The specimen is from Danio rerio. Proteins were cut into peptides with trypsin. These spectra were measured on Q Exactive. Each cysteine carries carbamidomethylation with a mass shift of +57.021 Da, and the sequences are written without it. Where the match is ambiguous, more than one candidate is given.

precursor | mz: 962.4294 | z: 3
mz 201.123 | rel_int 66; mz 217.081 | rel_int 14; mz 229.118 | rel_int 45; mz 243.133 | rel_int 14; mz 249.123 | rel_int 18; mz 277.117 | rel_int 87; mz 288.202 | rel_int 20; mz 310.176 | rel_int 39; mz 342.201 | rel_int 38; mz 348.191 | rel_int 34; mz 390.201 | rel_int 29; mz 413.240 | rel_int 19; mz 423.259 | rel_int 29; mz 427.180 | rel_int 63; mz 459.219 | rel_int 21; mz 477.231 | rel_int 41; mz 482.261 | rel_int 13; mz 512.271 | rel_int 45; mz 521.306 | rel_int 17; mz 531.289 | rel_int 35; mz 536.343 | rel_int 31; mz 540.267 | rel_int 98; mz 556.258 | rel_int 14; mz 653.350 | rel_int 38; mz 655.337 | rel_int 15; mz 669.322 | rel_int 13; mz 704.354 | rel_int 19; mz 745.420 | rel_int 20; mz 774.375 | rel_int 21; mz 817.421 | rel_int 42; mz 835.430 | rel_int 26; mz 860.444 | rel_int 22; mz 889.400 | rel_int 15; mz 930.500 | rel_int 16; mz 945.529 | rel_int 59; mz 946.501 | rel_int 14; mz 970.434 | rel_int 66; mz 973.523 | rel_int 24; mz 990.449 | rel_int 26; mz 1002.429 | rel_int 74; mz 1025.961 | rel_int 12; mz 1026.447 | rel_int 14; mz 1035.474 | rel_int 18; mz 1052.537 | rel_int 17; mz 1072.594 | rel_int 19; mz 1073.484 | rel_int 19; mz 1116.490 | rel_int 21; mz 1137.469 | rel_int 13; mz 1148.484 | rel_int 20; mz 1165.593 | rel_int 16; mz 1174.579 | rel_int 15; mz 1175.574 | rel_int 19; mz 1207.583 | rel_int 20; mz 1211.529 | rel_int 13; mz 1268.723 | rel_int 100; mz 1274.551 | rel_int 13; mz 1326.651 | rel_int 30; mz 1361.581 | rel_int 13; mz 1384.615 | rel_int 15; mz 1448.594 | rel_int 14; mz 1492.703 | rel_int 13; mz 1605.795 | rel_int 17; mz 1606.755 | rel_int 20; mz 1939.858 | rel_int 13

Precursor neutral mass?
In daltons, 2884.266, from (m/z − 1.00728) × 3.

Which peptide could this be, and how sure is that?
SIFEIYEPSELESSHM[+15.9949]TDQDNEIR
Estimated confidence: very strong
Alternatives: nothing close

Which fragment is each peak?
201.123: b2 | 288.202: y2 | 348.191: b3 | 390.201: internal-IFE | 459.219: b4-H2O | 477.231: b4 | 531.289: y4 | 556.258: internal-PSELE | 774.375: y6 | 889.400: y7 | 970.434: y17-CH4SO^2+ | 990.449: y8 | 1002.429: y17^2+ | 1073.484: y9-CH4SO | 1116.490: y19-CH4SO^2+ | 1137.469: y9 | 1148.484: y19^2+ | 1274.551: y10 | 1361.581: y11 | 1448.594: y12 | 1939.858: y17-CH4SO